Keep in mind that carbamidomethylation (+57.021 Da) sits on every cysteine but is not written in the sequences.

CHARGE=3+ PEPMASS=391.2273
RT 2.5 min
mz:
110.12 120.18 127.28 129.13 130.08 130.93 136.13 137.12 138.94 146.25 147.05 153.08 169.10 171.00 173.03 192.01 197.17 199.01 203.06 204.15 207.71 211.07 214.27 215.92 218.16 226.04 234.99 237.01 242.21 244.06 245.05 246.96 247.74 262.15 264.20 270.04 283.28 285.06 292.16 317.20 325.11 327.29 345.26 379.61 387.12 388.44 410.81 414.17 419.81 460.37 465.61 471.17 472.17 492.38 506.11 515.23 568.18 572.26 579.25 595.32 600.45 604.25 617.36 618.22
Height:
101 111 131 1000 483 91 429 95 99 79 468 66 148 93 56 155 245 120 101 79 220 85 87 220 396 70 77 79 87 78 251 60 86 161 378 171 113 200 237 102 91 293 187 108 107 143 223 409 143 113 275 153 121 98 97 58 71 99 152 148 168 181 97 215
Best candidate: KIKDDTGPVAK
How sure: confident, 99%
Lower-ranked matches: none in contention
Chemical formula: C51H90N14O17
Calculated mass: 1170.6608 Da
Precursor error: -0.7 ppm
Intensity explained: 28%
Backbone bonds with an ion: 7 of 10
Labelled peaks: y1-H2O 129.13; y1 147.05; y2 218.16; b2 242.21; y3 317.20; b7²⁺ 379.61; y4 414.17; y9²⁺ 465.61; y5 471.17; y6 572.26

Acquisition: Digestion was done with trypsin. MS/MS acquired on Orbitrap Fusion Lumos. Expect fragment mass errors of up to 0.5 m/z.